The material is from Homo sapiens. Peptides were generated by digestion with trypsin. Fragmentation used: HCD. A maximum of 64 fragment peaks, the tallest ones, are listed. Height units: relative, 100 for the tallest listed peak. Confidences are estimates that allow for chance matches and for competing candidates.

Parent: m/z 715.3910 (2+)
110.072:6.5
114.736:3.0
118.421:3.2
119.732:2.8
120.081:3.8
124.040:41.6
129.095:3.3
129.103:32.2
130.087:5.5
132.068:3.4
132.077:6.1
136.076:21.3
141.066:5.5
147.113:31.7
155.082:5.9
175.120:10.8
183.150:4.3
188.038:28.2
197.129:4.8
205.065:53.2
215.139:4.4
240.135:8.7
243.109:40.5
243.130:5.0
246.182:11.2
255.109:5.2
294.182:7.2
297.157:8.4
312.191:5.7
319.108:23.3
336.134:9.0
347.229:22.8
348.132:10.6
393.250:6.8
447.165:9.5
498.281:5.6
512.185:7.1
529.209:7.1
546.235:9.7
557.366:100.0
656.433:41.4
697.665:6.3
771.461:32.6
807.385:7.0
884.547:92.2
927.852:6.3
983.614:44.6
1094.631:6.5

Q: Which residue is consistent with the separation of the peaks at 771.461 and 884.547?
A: The separation is 113.086, consistent with leucine or isoleucine (L/I) at residue mass 113.084.

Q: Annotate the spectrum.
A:
y1 +K	147.113
y2 +V	246.182
y3 +T	347.229
y5 +PL	557.366
y6 +V	656.433
y7 +D	771.461
y8 +L	884.547
y9 +V	983.614
b2 +GM(+15.99)	205.065
b3 +N	319.108
b4 +Q	447.165
b5 +V	546.235
y1-H2O	129.103
y1-NH3	130.087
b2-CH4SO	141.066
b3-CH4SO	255.109
b5-NH3	529.209
internal VP	197.129
internal LT	215.139
internal NQ	243.109
internal PLT-H2O	294.182
internal PLT	312.191

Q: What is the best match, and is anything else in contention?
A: GM(+15.99)NQVLDVPLTVK (high)

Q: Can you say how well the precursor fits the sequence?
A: The calculated value is m/z 715.3896, and the resulting error is +2.0 ppm.

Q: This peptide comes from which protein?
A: tRNA-dihydrouridine(47) synthase [NAD(P)(+)]-like (DUS3L, Q96G46), residues 423 to 435.

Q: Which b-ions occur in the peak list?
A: b2, b3, b4 and b5.